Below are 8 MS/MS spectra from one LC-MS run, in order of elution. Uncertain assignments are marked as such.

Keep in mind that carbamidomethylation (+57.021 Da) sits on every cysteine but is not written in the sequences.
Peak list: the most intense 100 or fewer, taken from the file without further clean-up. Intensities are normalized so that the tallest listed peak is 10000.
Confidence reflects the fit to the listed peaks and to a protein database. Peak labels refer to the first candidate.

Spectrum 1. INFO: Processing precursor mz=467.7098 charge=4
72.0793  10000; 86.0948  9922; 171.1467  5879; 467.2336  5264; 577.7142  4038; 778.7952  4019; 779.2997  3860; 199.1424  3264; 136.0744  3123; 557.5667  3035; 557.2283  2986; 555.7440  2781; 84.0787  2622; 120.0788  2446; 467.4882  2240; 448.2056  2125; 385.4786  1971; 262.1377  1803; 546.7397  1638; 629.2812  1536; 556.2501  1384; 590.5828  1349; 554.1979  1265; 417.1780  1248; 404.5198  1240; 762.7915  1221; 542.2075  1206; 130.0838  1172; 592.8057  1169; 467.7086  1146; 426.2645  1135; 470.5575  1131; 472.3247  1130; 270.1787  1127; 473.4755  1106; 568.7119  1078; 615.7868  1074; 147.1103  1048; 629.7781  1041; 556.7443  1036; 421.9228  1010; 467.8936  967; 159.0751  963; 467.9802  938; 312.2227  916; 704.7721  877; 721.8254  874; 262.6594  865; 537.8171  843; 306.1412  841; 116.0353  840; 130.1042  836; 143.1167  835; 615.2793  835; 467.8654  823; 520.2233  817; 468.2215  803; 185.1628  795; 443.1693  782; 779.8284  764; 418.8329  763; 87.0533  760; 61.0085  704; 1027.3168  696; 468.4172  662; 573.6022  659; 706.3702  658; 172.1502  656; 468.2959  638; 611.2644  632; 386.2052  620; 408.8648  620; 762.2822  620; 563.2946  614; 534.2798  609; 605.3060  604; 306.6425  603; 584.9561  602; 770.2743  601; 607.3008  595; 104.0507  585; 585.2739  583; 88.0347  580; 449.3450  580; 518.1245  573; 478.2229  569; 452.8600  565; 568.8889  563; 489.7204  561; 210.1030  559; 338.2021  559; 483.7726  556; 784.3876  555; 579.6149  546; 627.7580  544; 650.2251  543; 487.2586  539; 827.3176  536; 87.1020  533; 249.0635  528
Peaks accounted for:
ion	m/z
y1	147.1103
y2	262.1377
y4	448.2056
y5	611.2644
y5++	306.1412
y9++	542.2075
y10++	577.7142
y14++	778.7952
b2	199.1424
b3	312.2227
y1-NH3	130.0838
y10-H2O++	568.7119
y14-NH3++	770.2743
a2	171.1467
prec++++	467.7086
internal AS	159.0751
internal VIG	270.1787
internal IGMD	417.1780
Imm-V	72.0793
Imm-L/I	86.0948
Imm-M	104.0507
Imm-F	120.0788
Imm-Y	136.0744
a2 isotope	172.1502
y5++ isotope	306.6425
y14++ isotope	779.2997
Hits:
1. VVIGMDVAASEFYGEDK with a calcium ion in place of two protons (+37.947 Da) (unlocalised) - good
Source protein: phosphopyruvate hydratase (L484_003561, W9RDF9)

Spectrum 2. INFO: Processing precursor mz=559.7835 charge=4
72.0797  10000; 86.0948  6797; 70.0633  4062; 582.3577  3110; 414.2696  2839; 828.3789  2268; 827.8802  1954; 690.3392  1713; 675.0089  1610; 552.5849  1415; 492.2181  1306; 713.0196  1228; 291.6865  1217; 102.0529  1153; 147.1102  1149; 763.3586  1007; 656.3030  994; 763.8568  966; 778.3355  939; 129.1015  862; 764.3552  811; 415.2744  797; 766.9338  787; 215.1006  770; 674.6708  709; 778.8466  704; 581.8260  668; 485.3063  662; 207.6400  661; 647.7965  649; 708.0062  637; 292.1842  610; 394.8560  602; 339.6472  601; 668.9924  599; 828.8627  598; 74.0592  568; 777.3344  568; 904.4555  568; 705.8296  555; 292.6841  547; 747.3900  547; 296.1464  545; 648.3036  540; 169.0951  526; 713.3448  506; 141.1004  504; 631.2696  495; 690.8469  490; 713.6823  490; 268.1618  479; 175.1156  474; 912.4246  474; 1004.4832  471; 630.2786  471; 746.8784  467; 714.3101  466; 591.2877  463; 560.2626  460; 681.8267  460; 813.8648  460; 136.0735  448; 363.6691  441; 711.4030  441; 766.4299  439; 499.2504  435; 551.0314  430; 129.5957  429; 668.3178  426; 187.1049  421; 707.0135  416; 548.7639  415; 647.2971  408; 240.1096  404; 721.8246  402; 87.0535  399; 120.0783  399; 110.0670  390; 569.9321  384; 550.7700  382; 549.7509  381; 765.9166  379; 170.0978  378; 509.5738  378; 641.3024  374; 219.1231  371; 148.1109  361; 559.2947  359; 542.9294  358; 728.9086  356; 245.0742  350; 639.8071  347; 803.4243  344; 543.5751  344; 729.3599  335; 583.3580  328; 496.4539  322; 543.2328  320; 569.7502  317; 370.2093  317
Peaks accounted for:
ion	m/z
y1	147.1102
y1++	74.0592
y4	414.2696
y4++	207.6400
y5	485.3063
y6	582.3577
y6++	291.6865
y7	711.4030
y12++	639.8071
y13++	690.3392
y14++	746.8784
y15++	803.4243
b2	215.1006
b6	631.2696
y1-H2O	129.1015
y13-NH3++	681.8267
a2	187.1049
internal PA-CO	141.1004
internal PA	169.0951
Imm-P	70.0633
Imm-V	72.0797
Imm-L/I	86.0948
Imm-N	87.0535
y4 isotope	415.2744
y6 isotope	583.3580
y13++ isotope	690.8469
Hits:
1. VDTNSNLLTTITVDEPAPGLK with a calcium ion in place of two protons (+37.947 Da) (unlocalised) - good
Source protein: Mitochondrial outer membrane protein porin of 36 kDa (L484_021090, W9R9M3)

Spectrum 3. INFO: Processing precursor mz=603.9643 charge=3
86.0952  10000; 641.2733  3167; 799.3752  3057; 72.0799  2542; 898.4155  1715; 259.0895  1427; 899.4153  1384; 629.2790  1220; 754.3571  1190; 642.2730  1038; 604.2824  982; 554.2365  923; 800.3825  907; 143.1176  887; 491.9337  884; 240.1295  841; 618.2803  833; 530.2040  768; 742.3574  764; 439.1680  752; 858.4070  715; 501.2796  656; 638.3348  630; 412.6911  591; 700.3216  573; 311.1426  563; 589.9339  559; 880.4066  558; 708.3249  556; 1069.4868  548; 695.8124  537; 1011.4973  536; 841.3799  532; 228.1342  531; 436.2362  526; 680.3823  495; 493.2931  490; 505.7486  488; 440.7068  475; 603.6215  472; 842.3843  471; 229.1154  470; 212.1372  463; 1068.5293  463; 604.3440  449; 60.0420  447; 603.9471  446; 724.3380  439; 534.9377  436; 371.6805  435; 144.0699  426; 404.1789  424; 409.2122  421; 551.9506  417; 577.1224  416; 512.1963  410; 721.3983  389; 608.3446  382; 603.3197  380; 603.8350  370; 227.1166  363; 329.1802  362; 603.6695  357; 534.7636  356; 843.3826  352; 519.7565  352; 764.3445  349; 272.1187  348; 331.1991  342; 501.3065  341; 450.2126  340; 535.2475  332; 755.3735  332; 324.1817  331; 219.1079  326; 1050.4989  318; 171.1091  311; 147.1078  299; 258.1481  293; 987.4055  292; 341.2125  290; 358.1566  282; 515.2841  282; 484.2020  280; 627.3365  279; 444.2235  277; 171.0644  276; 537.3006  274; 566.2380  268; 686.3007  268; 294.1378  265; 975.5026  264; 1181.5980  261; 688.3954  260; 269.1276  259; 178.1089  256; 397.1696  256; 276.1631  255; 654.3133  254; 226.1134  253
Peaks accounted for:
ion	m/z
y4	554.2365
y5	641.2733
y6	754.3571
y7	841.3799
y8	898.4155
y9	1011.4973
y10	1068.5293
y10++	534.7636
y11	1181.5980
b3	272.1187
b5	530.2040
b6	629.2790
b7	742.3574
b8	799.3752
y2-H2O	258.1481
y7-NH3++	412.6911
y8-H2O	880.4066
y8-H2O++	440.7068
y10-H2O	1050.4989
b5-H2O	512.1963
b7-H2O	724.3380
internal GLG	228.1342
internal VE	229.1154
internal EE	259.0895
internal VEE	358.1566
Imm-V	72.0799
Imm-L/I	86.0952
y5 isotope	642.2730
b8 isotope	800.3825
y7 isotope	842.3843
y7 2nd isotope	843.3826
y8 isotope	899.4153
Hits:
1. N[+0.9840]GVEEVLGLGSLSDYEK - firm
Calculated monoisotopic mass: 1808.8680 Da | Source protein: Malate dehydrogenase (L484_018688, W9S9W9)

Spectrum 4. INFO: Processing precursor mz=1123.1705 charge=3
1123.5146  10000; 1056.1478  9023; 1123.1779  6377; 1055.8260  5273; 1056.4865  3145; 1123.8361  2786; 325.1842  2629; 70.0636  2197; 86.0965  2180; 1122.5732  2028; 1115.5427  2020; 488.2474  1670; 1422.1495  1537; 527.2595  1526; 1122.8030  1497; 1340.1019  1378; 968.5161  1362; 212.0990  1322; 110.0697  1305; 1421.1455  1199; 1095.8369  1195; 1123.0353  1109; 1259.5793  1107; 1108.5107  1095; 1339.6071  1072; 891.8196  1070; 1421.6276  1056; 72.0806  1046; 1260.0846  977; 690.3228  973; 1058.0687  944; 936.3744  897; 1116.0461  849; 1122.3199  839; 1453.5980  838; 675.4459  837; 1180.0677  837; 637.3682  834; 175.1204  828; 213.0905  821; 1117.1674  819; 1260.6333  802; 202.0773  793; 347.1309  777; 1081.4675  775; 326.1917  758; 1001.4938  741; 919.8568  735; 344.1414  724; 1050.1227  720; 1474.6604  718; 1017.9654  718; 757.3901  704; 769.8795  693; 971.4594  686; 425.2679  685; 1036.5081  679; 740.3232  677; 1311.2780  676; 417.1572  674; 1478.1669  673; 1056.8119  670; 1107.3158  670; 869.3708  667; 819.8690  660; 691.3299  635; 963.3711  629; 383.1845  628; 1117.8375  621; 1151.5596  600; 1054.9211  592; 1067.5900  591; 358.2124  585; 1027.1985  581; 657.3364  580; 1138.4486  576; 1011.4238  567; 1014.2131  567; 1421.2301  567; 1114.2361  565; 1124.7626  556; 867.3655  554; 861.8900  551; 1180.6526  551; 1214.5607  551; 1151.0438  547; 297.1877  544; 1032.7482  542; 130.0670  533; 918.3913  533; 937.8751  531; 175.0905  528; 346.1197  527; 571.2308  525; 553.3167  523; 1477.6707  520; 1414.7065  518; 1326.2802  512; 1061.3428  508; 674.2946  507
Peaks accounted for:
ion	m/z
y1	175.1204
y3	425.2679
y4	553.3167
y8	968.5161
y9	1067.5900
y11++	657.3364
y12	1414.7065
y13++	757.3901
y19++	1036.5081
y21++	1115.5427
y22++	1151.0438
y24++	1259.5793
y25++	1339.6071
y26++	1421.1455
y27++	1477.6707
b5	527.2595
b6	690.3228
b10	1138.4486
a2	175.0905
prec-H2O+++	1117.1674
prec+++	1123.1779
internal PNI	325.1842
internal CGAG	346.1197
internal ADTE	417.1572
internal PNIY	488.2474
Imm-P	70.0636
Imm-V	72.0806
Imm-L/I	86.0965
Imm-H	110.0697
b6 isotope	691.3299
y21++ isotope	1116.0461
prec+++ isotope	1123.5146
y24++ isotope	1260.0846
y25++ isotope	1340.1019
y27++ isotope	1478.1669
Hits:
1. MAPNIYCCGAGTAADTEAVTDMVSSQLQLHR - good
Calculated monoisotopic mass: 3366.5101 Da | Source protein: Proteasome subunit beta (L484_017699, W9SWZ3)

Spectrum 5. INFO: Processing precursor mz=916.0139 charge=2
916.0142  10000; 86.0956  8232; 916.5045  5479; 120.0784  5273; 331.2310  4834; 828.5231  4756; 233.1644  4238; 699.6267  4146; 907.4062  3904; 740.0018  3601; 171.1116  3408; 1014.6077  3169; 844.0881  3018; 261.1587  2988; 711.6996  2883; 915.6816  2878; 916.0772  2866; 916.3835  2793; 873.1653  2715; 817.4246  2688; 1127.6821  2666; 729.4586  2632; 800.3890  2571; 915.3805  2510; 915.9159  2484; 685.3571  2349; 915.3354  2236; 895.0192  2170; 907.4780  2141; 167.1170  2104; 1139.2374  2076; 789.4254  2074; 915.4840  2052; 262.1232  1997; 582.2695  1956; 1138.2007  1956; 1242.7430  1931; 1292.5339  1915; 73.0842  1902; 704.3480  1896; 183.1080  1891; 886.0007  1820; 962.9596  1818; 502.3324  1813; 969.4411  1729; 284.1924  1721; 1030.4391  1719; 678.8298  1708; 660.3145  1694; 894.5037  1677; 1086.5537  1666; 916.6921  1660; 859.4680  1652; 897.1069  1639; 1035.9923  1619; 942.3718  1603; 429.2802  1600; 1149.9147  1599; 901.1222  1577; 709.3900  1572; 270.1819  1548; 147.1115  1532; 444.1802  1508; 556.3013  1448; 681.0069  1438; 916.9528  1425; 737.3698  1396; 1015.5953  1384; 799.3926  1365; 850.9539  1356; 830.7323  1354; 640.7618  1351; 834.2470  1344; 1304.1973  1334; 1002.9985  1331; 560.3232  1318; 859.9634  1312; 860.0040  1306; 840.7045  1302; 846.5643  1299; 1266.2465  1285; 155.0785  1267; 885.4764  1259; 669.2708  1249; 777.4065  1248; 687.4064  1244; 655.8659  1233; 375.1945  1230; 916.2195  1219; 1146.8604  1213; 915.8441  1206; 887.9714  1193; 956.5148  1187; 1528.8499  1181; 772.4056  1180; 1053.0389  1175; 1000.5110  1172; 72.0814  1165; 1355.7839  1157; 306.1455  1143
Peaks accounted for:
ion	m/z
y1	147.1115
y3	331.2310
y4	502.3324
y6	729.4586
y7	828.5231
y8	1014.6077
y9	1127.6821
y11	1355.7839
y14++	859.4680
b2	261.1587
b3	375.1945
b6	704.3480
b7	817.4246
y14-NH3++	850.9539
b7-H2O	799.3926
b7-NH3	800.3890
b13-H2O++	777.4065
a2	233.1644
a7	789.4254
prec++	916.0142
internal NTNN	444.1802
Imm-V	72.0814
Imm-L/I	86.0956
Imm-F	120.0784
y14++ isotope	859.9634
Hits:
1. IFNTNNLWVNLK[+43.0058]AIK - good
Calculated monoisotopic mass: 1830.0152 Da | Source protein: UTP--glucose-1-phosphate uridylyltransferase (L484_007784, W9S3E1)

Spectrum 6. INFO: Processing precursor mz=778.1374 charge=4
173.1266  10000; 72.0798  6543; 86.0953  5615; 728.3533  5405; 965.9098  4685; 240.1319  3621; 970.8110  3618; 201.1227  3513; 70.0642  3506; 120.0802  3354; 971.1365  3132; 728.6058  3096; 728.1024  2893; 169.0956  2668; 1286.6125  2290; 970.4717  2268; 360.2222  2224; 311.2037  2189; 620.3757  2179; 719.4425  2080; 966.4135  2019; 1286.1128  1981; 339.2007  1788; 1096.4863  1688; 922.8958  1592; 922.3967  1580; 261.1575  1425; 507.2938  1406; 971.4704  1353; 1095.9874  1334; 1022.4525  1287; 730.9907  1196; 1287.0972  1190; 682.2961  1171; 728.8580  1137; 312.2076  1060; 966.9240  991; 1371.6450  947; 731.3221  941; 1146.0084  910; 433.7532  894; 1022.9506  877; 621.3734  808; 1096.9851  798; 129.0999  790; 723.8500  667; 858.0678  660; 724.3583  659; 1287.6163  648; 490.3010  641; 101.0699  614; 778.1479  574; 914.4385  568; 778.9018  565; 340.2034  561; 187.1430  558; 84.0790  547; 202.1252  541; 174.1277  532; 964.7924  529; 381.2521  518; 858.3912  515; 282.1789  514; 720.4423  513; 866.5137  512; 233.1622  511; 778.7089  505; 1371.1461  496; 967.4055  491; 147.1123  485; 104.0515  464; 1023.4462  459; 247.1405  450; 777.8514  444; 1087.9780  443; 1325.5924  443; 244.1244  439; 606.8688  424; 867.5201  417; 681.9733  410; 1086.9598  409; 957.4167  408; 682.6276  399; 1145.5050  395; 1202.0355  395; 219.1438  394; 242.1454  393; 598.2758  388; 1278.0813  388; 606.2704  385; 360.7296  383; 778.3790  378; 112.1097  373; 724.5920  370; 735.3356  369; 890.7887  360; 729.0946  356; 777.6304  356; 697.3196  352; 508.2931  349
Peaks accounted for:
ion	m/z
y1	147.1123
y2	261.1575
y17++	922.3967
y18++	965.9098
y19++	1022.4525
y20++	1095.9874
y21++	1145.5050
y24++	1286.1128
y26++	1371.1461
y28++++	728.1024
b2	201.1227
y2-NH3	244.1244
y20-H2O++	1086.9598
a2	173.1266
internal PA	169.0956
internal PAI	282.1789
internal VPAA	339.2007
internal VPAI	381.2521
internal PAAVPA	507.2938
Imm-P	70.0642
Imm-V	72.0798
Imm-L/I	86.0953
Imm-Q	101.0699
Imm-M	104.0515
Imm-F	120.0802
a2 isotope	174.1277
b2 isotope	202.1252
internal VPAA isotope	340.2034
internal PAAVPA isotope	508.2931
y28++++ isotope	728.3533
y28++++ 2nd isotope	728.6058
y28++++ 3rd isotope	728.8580
y17++ isotope	922.8958
y18++ isotope	966.4135
y19++ isotope	1022.9506
y19++ 2nd isotope	1023.4462
y20++ isotope	1096.4863
y20++ 2nd isotope	1096.9851
y21++ isotope	1146.0084
y24++ isotope	1286.6125
y26++ isotope	1371.6450
Hits:
1. TVPAAVPAIVFLSGGQSEEEATLNLNAMNK and a calcium ion in place of two protons (+37.947 Da), position not fixed by the fragments - speculative

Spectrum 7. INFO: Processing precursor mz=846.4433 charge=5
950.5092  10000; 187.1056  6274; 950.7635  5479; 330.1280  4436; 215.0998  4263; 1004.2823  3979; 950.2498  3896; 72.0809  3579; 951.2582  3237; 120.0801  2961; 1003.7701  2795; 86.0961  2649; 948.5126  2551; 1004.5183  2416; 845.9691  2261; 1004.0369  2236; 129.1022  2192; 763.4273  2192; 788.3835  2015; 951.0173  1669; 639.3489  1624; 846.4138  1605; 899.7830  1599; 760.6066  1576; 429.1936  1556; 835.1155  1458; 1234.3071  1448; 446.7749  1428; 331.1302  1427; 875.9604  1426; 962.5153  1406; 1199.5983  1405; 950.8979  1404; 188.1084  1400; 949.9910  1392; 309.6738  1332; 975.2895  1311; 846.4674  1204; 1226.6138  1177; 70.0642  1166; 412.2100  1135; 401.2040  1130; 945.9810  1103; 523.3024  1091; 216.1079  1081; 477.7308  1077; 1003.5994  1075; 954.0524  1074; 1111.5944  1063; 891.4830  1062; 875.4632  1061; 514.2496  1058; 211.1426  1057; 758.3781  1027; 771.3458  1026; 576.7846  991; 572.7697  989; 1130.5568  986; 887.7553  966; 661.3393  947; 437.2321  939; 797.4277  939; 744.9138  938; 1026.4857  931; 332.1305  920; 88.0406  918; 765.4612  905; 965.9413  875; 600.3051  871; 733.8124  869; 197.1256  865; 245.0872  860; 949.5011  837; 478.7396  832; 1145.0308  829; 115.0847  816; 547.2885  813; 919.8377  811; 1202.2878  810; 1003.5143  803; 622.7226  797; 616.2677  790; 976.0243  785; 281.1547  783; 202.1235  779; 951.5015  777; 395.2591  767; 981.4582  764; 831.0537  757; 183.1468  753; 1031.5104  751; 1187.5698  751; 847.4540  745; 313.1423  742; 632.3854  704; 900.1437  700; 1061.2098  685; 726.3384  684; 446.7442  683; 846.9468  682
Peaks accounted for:
ion	m/z
y9++	576.7846
y12++	758.3781
y16++	965.9413
b2	215.0998
b3	330.1280
b4	429.1936
a1	88.0406
a2	187.1056
a4	401.2040
Imm-P	70.0642
Imm-V	72.0809
Imm-L/I	86.0961
Imm-F	120.0801
a2 isotope	188.1084
b3 isotope	331.1302
Hits:
1. DVDVPVVGGHAGVTILPLLSQVKPACSFTDKEIDYLTDR via the M+3 peak - speculative
2. DVDVPVVGGHAGVTILPLLSQ[+0.9840]VKPACSFTDKEIDYLTDR via the M+2 peak - speculative
Either deamidation, or the instrument picked a heavier isotope.

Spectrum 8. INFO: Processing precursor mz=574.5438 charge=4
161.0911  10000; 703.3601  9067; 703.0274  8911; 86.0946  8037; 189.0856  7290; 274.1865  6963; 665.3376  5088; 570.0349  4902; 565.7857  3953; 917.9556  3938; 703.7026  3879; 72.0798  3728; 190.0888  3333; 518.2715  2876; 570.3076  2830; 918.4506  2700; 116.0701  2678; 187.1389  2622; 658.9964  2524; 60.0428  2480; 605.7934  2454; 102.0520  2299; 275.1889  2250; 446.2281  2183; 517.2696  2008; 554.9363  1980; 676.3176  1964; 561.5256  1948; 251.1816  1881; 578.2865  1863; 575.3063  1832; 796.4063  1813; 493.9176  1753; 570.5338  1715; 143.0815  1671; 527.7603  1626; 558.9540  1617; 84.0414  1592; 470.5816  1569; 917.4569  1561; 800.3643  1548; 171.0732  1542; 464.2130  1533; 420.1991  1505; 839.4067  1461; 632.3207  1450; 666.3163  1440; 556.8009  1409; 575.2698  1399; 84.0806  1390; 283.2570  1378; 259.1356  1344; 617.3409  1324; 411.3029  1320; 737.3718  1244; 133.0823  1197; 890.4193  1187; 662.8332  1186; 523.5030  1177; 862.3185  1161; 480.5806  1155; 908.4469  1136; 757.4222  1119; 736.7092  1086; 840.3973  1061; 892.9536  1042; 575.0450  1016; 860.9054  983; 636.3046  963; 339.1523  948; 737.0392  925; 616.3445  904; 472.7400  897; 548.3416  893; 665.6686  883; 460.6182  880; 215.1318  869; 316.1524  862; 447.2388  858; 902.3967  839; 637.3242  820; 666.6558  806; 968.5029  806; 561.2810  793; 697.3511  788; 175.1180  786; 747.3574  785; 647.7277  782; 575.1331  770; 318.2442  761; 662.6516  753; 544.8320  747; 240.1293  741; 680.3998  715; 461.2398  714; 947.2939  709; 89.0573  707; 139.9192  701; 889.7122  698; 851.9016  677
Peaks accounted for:
ion	m/z
y1	175.1180
y2	274.1865
y4	446.2281
y5	517.2696
y5++	259.1356
y6	616.3445
b2	189.0856
b2-H2O	171.0732
a2	161.0911
prec-H2O++++	570.0349
Imm-S	60.0428
Imm-V	72.0798
Imm-L/I	86.0946
y2 isotope	275.1889
Hits:
1. STLTDSLVAAAGIIAQEVAGDVR with a potassium ion in place of a proton (+37.956 Da); the site is not settled - tentative

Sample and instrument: The sample was prepared from Morus alba. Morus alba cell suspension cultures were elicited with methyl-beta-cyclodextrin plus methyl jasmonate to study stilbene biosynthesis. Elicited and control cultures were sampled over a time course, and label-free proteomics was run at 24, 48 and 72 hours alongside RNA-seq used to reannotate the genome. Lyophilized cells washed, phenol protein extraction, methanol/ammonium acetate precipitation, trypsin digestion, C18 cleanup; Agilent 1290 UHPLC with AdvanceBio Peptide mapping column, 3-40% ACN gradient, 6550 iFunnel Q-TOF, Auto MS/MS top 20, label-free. Sample conditions: material: suspension culture cells; extract: total protein, phenol extraction, tryptic digest. enzyme=trypsin. The mass spectrometer used was 6550 iFunnel Q-TOF LC/MS, with CID as the fragmentation method.